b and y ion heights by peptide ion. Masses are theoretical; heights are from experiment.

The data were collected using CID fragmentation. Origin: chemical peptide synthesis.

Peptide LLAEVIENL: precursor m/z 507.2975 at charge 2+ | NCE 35
	227.175(0.08) <b2>
	246.145(0.18) <y2>
	298.213(0.02) <b3>
	375.187(0.60) <y3>
	427.255(0.31) <b4>
	488.271(0.98) <y4>
	526.324(0.78) <b5>
	587.340(0.20) <y5>
	639.408(1.00) <b6>
	716.383(0.09) <y6>
	768.450(0.34) <b7>
	787.420(0.22) <y7>
	882.493(0.52) <b8>
	900.504(0.03) <y8>

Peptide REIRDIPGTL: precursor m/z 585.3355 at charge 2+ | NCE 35
	233.150(0.04) <y2>
	286.151(0.09) <b2>
	290.171(0.01) <y3>
	335.685(0.69) <b5(2+)>
	386.222(0.01) <y7(2+)>
	387.224(0.43) <y4>
	392.227(0.19) <b6(2+)>
	399.235(0.07) <b3>
	440.754(0.03) <b7(2+)>
	469.264(0.10) <b8(2+)>
	500.308(1.00) <y5>
	507.285(0.26) <y9(2+)>
	519.788(0.13) <b9(2+)>
	555.336(0.10) <b4>
	615.335(0.01) <y6>
	670.363(0.60) <b5>
	771.436(0.02) <y7>
	783.447(0.09) <b6>
	884.520(0.14) <y8>
	937.521(0.01) <b8>
	1013.563(0.07) <y9>
	1038.569(0.01) <b9>

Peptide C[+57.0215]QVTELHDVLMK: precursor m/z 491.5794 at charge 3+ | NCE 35
	147.113(0.06) <y1>
	196.122(0.01) <y3(2+)>
	278.153(0.06) <y2>
	289.096(0.22) <b2>
	303.170(0.01) <y5(2+)>
	371.699(0.39) <y6(2+)>
	388.165(0.15) <b3>
	391.237(0.06) <y3>
	428.241(1.00) <y7(2+)>
	434.703(0.16) <b7(2+)>
	489.213(0.01) <b4>
	492.216(0.01) <b8(2+)>
	541.750(0.10) <b9(2+)>
	543.287(0.70) <y9(2+)>
	592.821(0.99) <y10(2+)>
	598.292(0.26) <b10(2+)>
	605.333(0.24) <y5>
	618.255(0.14) <b5>
	663.813(0.13) <b11(2+)>
	731.339(0.05) <b6>
	742.392(0.10) <y6>
	855.476(0.05) <y7>
	868.398(0.01) <b7>
	984.518(0.01) <y8>
	1082.494(0.01) <b9>
	1085.566(0.01) <y9>
	1184.634(0.01) <y10>
	1195.578(0.02) <b10>